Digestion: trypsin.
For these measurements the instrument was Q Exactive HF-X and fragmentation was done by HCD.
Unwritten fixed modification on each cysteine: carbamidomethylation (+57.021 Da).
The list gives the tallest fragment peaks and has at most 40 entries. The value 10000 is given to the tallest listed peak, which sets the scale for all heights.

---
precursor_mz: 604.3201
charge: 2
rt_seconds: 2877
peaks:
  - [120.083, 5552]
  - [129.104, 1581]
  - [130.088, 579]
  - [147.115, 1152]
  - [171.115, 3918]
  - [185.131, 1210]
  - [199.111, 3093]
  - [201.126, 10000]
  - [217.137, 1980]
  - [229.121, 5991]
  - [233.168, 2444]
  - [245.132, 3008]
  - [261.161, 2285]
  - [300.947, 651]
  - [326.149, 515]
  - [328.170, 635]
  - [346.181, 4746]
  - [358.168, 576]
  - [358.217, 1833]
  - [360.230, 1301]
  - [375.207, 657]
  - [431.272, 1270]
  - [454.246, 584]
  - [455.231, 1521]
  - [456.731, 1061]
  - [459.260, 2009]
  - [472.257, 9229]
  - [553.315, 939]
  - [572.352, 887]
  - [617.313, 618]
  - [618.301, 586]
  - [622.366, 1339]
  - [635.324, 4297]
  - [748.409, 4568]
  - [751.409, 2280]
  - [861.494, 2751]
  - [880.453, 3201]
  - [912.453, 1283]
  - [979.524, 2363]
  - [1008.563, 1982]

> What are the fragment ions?
y1 +K (147.115), y3 +NV (360.230), y5 +YV (622.366), y6 +E (751.409), y7 +E (880.453), y8 +V (979.524), b2 +DI (229.121), y1-H2O (129.104), y1-NH3 (130.088), a2 (201.126), int. VEE (358.168)

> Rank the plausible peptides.
DIVEEYVNVK
Chance of being right: 0.99
Another precursor seems to contribute: TPFIIYPNNK (2+, m/z 603.84): b2 (199.111), y2 (261.161), b3 (346.181), y3 (375.207), y4 (472.257), b5 (572.352), y5 (635.324), y6 (748.409), y7 (861.494), y8 (1008.563)